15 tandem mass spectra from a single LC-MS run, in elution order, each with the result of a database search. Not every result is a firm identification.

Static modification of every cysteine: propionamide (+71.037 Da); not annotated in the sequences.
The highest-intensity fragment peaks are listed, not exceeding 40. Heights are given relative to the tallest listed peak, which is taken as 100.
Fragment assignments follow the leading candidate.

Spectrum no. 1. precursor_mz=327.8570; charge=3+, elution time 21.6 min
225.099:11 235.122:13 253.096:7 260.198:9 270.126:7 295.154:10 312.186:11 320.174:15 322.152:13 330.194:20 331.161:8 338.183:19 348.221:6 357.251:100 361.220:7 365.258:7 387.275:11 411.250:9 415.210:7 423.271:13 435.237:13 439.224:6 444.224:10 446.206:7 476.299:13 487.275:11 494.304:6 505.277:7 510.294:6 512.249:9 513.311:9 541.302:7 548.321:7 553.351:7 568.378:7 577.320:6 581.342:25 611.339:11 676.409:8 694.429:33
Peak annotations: y2 +IK 260.198, y3 +P 357.251, y5 +SH 581.342, y6 +L 694.429, y4-H2O 476.299, b2-H2O 270.126, int LSH-H2O 320.174, int SHP 322.152, int LSH 338.183, int LSHP 435.237
First choice: CILSHPIK - confident, 99%
Bonds covered: 4 of 7 | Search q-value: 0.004 | Observed mass: 980.549 Da

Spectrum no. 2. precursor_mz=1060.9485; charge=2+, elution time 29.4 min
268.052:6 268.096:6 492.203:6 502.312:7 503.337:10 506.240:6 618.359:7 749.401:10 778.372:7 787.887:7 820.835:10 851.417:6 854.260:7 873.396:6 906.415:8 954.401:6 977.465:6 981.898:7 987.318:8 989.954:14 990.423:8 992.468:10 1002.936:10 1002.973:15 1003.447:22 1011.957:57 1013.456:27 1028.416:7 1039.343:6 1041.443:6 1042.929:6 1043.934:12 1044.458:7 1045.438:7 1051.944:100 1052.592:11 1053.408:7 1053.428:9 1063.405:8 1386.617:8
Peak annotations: y4 503.337, y5 +D 618.359, y11 1386.617, precursor-H3PO4^2 1011.957, precursor-H2O^2 1051.944
First choice: ESSESTNTT(+79.97)IEDEDTKVR - unlikely, 20%; alternatively ESSESTNT(+79.97)TIEDEDTKVR - unlikely, 10%; alternatively none of these - likely, 70%
The fragments leave the site open.
Observed mass: 2119.882 Da

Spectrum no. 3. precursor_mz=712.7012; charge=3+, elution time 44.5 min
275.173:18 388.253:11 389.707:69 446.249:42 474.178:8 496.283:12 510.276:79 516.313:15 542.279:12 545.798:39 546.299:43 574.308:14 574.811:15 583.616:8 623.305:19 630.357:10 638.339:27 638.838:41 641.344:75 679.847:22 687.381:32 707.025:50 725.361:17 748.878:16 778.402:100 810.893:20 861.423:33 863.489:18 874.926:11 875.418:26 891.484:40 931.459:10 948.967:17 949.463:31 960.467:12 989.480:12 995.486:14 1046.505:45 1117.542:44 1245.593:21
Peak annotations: y3 +GAK 275.173, y4 +I 388.253, y5 +Q 516.313, y6 +N 630.357, y7 +G 687.381, y8 +C 861.423, y9 +Q 989.480, y10 +G 1046.505
First choice: M(+15.99)REIVLTQTGQCGNQIGAK selected as M+2 - probable, 90%
Bonds covered: 8 of 18 | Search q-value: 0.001 | Source protein: Tubulin beta 8B (TUBB8B, A6NNZ2) | Position in protein: 1-19 | Observed mass: 2135.082 Da (M+2 peak)

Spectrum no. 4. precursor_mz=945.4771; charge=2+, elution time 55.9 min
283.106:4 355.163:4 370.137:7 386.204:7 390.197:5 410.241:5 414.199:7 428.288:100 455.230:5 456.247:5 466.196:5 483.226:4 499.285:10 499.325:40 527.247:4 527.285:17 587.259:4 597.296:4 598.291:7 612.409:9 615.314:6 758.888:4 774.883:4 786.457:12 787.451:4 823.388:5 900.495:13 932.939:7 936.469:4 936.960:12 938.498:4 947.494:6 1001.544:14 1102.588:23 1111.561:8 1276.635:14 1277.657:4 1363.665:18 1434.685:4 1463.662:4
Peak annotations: y4 428.288, y5 +A 499.325, y6 +L 612.409, y7 +C 786.457, y8 +N 900.495, y9 +T 1001.544, y10 +T 1102.588, y11 +C 1276.635, y12 +S 1363.665, y14^2 +NA 774.883, b4 456.247, b5 +A 527.285, b6-NH3 597.296, a5 499.285, precursor-H2O^2 936.469, precursor-NH3^2 936.960, int ISNA 386.204
First choice: (+27.99)-IISNASCTTNCLAPLAK - likely, 80%; alternatively IIS(+27.99)NASCTTNCLAPLAK - unlikely, 10%
The fragments leave the site open.
Source protein: Glyceraldehyde-3-phosphate dehydrogenase (GAPDH, P04406) | Position in protein: 146-162 | Observed mass: 1888.940 Da

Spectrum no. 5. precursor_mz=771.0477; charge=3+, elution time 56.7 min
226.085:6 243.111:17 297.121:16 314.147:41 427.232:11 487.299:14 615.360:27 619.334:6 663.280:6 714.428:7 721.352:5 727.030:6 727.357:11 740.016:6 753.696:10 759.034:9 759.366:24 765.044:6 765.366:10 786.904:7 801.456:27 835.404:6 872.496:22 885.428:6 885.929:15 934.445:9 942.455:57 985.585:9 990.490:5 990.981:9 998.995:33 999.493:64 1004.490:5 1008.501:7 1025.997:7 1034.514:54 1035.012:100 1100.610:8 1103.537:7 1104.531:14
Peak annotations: y4 487.299, y5 +Q 615.360, y6 +V 714.428, y7 +S 801.456, y8 +A 872.496, y9 +L 985.585, y10 +D 1100.610, y11^2 +H 619.334, y15^2 835.404, y16^2 +T 885.929, y18^2 +LN 999.493, y19^2 +A 1035.012, b2 +NQ 243.111, b3 +A 314.147, b4 +L 427.232, y17-NH3^2 934.445, y18-H2O^2 990.490, y18-NH3^2 990.981, y19-H2O^2 1025.997, b2-NH3 226.085, b3-NH3 297.121, precursor-H2O^3 765.044, precursor-NH3^3 765.366
First choice: NQALNTDN(-17.03)YGHDLASVQALQR - likely, 70%; alternatively none of these - unlikely, 30%
Observed mass: 2310.121 Da

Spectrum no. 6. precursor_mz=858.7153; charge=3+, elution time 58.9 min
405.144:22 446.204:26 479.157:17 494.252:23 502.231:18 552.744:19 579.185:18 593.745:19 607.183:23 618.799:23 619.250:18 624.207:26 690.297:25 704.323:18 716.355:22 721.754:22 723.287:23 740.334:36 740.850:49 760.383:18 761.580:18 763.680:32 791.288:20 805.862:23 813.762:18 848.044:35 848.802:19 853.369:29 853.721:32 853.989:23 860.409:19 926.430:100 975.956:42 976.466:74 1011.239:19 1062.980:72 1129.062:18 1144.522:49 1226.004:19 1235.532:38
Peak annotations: y10^2 618.799, y12^2 +DQ 740.334, y13^2 +M 805.862, y15^2 +LQ 926.430, y16^2 +V 975.956, y17^2 +C 1062.980, y18^2 +Y 1144.522, b5 624.207, b6 +V 723.287, b5-NH3 607.183, y16^2 isotope 976.466
First choice: N(+0.98)GNYCVLQMDQSYKPDENEVR - likely, 80%; alternatively NGN(+0.98)YCVLQMDQSYKPDENEVR - unlikely, 5%
The fragments leave the site open.
Source protein: Bifunctional purine biosynthesis protein ATIC (ATIC, P31939) | Position in protein: 359-379 | Observed mass: 2573.124 Da

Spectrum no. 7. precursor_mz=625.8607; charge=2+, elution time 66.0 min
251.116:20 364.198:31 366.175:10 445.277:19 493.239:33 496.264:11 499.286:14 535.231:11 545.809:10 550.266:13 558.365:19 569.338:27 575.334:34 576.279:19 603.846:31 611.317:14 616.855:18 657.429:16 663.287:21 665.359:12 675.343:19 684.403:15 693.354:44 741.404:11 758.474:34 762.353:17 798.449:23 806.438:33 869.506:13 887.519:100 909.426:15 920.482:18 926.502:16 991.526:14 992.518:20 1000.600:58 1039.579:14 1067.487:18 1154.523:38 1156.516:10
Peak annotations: y4 445.277, y5 +I 558.365, y6 +V 657.429, y7 +T 758.474, b4 493.239, b6 +TV 693.354, b7 +I 806.438, b8 +N 920.482, b9 +A 991.526, b9^2 496.264, b5-H2O 576.279, b6-H2O 675.343, a6 665.359, precursor-H2O^2 616.855, int HID 366.175
First choice: (+26.02)-THIDTVINALK - likely, 65%; alternatively none of these - unlikely, 35%
Observed mass: 1249.707 Da

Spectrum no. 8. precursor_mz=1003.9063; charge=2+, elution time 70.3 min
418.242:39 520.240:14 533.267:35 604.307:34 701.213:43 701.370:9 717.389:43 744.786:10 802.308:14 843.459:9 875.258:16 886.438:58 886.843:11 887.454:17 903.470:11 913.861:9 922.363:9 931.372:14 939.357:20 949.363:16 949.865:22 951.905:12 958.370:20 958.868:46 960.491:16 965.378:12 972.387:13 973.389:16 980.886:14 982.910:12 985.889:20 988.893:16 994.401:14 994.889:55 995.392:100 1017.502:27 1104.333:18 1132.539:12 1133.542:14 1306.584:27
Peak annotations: y4 418.242, y5 +D 533.267, y6 +A 604.307, y7 +L 717.389, y8 +W 903.470, y9 +G 960.491, y11 +DG 1132.539, y12 +C 1306.584, y16^2 886.843, b6 701.213, b7 +C 875.258, b10 +DGG 1104.333, y8-NH3 886.438, precursor-H2O^2 994.889, precursor-NH3^2 995.392, y11 isotope 1133.542
First choice: FSGLDQCDGGWLADGSVR + an iron(III) ion in place of three protons (+52.911 Da) (site open) - probable, 90%
Source protein: Hyaluronan and proteoglycan link protein 2 (HAPLN2, Q9GZV7) | Position in protein: 284-301 | Observed mass: 2005.798 Da

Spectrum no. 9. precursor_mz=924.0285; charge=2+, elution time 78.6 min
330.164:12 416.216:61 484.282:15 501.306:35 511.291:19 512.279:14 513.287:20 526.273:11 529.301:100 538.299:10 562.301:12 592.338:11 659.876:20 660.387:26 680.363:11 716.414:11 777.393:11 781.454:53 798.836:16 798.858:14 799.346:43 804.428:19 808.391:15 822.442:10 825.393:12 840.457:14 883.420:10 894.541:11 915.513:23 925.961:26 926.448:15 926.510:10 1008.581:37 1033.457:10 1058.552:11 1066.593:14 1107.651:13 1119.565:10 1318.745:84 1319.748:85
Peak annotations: y7 781.454, y8 +L 894.541, y9 +N 1008.581, y10 +V 1107.651, y12 +PN 1318.745, y12^2 659.876, y13^2 +L 716.414, b4 416.216, b5 +L 529.301, b10 1066.593, b5-H2O 511.291, b8-NH3 822.442, a5 501.306, precursor-NH3^2 915.513, int PNVNL 538.299, y12 isotope 1319.748
First choice: LTSNLPNVNLPNVNLPK - probable, 90%
Bonds covered: 6 of 16 | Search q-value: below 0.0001 | Source protein: Calcium-dependent secretion activator 1 (CADPS, Q9ULU8) | Position in protein: 1011-1027 | Observed mass: 1846.042 Da

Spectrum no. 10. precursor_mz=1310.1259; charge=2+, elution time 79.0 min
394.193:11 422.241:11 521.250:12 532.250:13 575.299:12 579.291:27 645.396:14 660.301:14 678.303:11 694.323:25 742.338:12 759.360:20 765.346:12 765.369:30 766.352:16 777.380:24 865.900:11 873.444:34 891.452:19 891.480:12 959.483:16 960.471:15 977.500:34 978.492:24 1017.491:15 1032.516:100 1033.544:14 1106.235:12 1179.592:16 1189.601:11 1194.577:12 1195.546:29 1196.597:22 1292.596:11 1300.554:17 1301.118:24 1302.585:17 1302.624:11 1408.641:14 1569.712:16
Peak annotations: y4 579.291, y5 +D 694.323, y6 +A 765.346, y9 +PGI 1032.516, b6 678.303, b7 +V 777.380, b9 +LS 977.500, b6-H2O 660.301, b7-H2O 759.360, b8-NH3 873.444, b9-H2O 959.483, b9-NH3 960.471, b10-NH3 1017.491, b15-H2O 1569.712, precursor-H2O^2 1301.118
First choice: DLYANTVLSGGTTMYPGIADR(+0.98)M(+15.99)QK - likely, 75%; alternatively DLYANTVLSGGTTMYPGIADRM(+15.99)Q(+0.98)K - unlikely, 15%
The fragments leave the site open.
Observed mass: 2618.237 Da

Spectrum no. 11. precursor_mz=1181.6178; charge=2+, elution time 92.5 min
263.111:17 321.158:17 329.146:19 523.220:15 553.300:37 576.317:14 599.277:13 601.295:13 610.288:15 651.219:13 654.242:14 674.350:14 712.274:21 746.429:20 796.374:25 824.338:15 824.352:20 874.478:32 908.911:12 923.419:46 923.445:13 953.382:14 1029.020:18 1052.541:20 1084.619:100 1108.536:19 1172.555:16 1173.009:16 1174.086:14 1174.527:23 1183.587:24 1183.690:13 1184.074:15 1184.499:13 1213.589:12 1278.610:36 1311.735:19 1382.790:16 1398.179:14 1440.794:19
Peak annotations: y2 +CK 321.158, y5 +ALA 576.317, y7 +GI 746.429, y9 +GA 874.478, y11 +PL 1084.619, y12 +V 1183.690, y13 +Q 1311.735, y14 +A 1382.790, b6 654.242, b8 +GI 824.352, b9 +V 923.419, b13 1278.610
First choice: NFYGGN(+0.98)GIVGAQVPLGAGIALACK - likely, 70%; alternatively N(+0.98)FYGGNGIVGAQVPLGAGIALACK - unlikely, 20%
The fragments leave the site open.
Source protein: Pyruvate dehydrogenase E1 component subunit alpha, somatic form, mitochondrial (PDHA1, P08559) | Position in protein: 159-182 | Observed mass: 2361.221 Da

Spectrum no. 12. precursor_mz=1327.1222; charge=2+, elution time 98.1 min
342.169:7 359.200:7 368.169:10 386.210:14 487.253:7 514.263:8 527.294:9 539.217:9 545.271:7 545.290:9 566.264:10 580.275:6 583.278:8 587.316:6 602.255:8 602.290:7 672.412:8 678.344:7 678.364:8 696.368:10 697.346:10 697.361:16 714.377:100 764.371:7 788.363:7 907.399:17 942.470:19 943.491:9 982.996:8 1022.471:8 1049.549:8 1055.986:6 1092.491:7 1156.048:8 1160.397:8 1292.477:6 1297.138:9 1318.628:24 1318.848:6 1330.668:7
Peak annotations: y7 907.399, b8 714.377, b10 +PM 942.470, b7-H2O 583.278, b8-H2O 696.368, b8-NH3 697.346, precursor-NH3^2 1318.628
First choice: STGVQAGIPMPCFTTALSFYDGYR - possible, 60%; alternatively none of these - possible, 40%
Observed mass: 2652.230 Da

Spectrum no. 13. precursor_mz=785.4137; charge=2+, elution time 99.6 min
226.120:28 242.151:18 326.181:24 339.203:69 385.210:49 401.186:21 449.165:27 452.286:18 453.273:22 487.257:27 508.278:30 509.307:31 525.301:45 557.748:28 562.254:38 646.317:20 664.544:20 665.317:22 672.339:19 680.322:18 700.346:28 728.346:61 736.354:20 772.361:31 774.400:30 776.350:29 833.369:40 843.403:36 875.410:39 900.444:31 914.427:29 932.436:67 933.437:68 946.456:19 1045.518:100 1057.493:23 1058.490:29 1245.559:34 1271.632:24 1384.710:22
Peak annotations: y5 525.301, b4 385.210, b7 +VDE 728.346, b8 +F 875.410, b9 +G 932.436, b10 +L 1045.518, y5-NH3 508.278, b9-H2O 914.427, a7 700.346, int LPQ 339.203, int DEFG 449.165, int LPQI 452.286, b9 isotope 933.437
First choice: DGVLVDEFGLPQIPA - probable, 90%
Bonds covered: 5 of 14 | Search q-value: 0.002 | Source protein: Charged multivesicular body protein 5 (CHMP5, Q9NZZ3) | Position in protein: 204-218 | Observed mass: 1568.813 Da

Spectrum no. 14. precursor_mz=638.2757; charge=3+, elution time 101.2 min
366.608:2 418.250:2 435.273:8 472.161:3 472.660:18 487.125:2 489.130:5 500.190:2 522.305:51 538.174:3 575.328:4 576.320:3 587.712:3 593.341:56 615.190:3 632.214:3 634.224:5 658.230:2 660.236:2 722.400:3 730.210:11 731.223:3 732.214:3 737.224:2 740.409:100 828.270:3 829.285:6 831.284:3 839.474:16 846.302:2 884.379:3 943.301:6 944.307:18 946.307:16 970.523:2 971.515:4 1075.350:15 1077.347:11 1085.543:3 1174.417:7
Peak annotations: y3 +FIR 435.273, y4 +S 522.305, y5 +A 593.341, y6 +F 740.409, y7 +V 839.474, y8 +M 970.523, y9 +D 1085.543, b7 828.270, b8 +D 943.301, y3-NH3 418.250, y5-H2O 575.328, y5-NH3 576.320, y6-H2O 722.400
First choice: FGVEQDVDMVFASFIR + an iron(III) ion in place of three protons (+52.911 Da) (site open) - possible, 40%; alternatively none of these - possible, 60%
Observed mass: 1911.805 Da

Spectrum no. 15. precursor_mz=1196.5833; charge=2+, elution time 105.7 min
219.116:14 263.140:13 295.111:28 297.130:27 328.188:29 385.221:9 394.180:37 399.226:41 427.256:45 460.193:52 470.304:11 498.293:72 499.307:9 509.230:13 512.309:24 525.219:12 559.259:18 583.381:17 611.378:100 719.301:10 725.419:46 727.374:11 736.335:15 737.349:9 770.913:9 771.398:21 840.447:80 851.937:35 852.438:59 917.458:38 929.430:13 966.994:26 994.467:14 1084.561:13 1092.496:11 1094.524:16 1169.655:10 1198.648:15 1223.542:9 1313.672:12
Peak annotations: y2 +MF 297.130, y3 +Y 460.193, y4 +V 559.259, b3 +VDI 328.188, b4 +V 427.256, b5 +A 498.293, b6 +I 611.378, b7 +N 725.419, b8 +D 840.447, b10 +PF 1084.561, a6 583.381, int VY 263.140, int YM 295.111, int YMV 394.180, int DIVA 399.226, int MVYM 525.219
First choice: VDIVAINDPFIDLNYMVYMF - confident, 99%
Bonds covered: 10 of 19 | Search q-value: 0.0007 | Source protein: Glyceraldehyde-3-phosphate dehydrogenase (GAPDH, P04406) | Position in protein: 28-47 | Observed mass: 2391.152 Da

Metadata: Sample species: Homo sapiens. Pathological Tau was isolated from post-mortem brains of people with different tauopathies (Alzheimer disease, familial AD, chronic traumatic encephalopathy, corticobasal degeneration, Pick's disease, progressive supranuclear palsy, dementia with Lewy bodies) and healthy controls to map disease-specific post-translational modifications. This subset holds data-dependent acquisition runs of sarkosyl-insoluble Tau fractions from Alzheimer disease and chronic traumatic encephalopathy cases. The protease here was trypsin. Instrument of acquisition: timsTOF Pro.